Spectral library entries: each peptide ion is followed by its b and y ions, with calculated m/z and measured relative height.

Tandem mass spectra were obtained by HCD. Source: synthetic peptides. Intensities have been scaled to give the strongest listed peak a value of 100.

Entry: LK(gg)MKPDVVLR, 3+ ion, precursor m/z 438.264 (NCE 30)
698.420,100 [y6];
600.350,60 [y9++];
486.340,38 [y4];
349.713,35 [y6++];
601.367,33 [y5];
387.271,28 [y3];
175.119,20 [y1];
288.203,17 [y2];
479.281,15 [y8++];
413.761,12 [y7++];
826.515,12 [y7];
356.229,9 [b2];
957.555,8 [y8];
487.270,7 [b3];
414.226,5 [b6++];
926.513,3 [b7]

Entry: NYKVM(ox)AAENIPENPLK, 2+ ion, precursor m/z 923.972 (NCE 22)
697.388,100 [y6];
1150.556,64 [b10];
406.208,40 [b3];
1441.736,37 [y13];
1342.667,36 [y12];
505.277,31 [b4];
1124.595,23 [y10];
357.250,22 [y3];
1195.632,21 [y11];
794.387,19 [b7];
1053.557,18 [y9];
866.951,15 [y15++];
652.312,14 [b5];
723.349,12 [b6];
471.293,9 [y4];
810.472,9 [y7];
1037.472,7 [b9];
1490.694,7 [b13];
1376.651,4 [b12];
147.113,3 [y1];
721.371,3 [y13++];
850.919,3 [b15++]

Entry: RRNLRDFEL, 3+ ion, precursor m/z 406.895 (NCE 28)
406.236,100 [b6++];
132.102,90 [y1];
544.291,30 [b8++];
214.130,20 [b3++];
348.722,20 [b5++];
408.213,10 [y3];
479.770,10 [b7++];
792.425,10 [y6]

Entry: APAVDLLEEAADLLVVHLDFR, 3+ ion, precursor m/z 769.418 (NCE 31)
322.187,100 [y2];
169.097,60 [b2];
240.134,54 [b3];
786.426,54 [y6];
687.357,52 [y5];
885.494,46 [y7];
998.578,26 [y8];
550.298,20 [y4];
454.230,16 [b5];
1226.689,16 [y10];
1297.726,16 [y11];
344.182,15 [y5++];
437.214,14 [y3];
339.203,13 [b4];
1195.584,13 [b12];
1111.662,12 [y9];
175.119,11 [y1];
1368.763,11 [y12];
567.314,10 [b6];
938.483,9 [b9];
393.716,7 [y6++];
680.398,7 [b7];
813.928,7 [y14++];
809.440,6 [b8];
870.470,6 [y15++];
984.525,6 [y17++];
1009.520,6 [b10];
1497.806,6 [y13];
684.885,5 [y12++];
749.407,5 [y13++];
499.793,4 [y8++];
556.335,4 [y9++];
649.367,4 [y11++];
927.012,3 [y16++];
1069.578,3 [y19++];
613.848,2 [y10++];
1034.060,2 [y18++];
1308.668,2 [b13];
1080.557,1 [b11]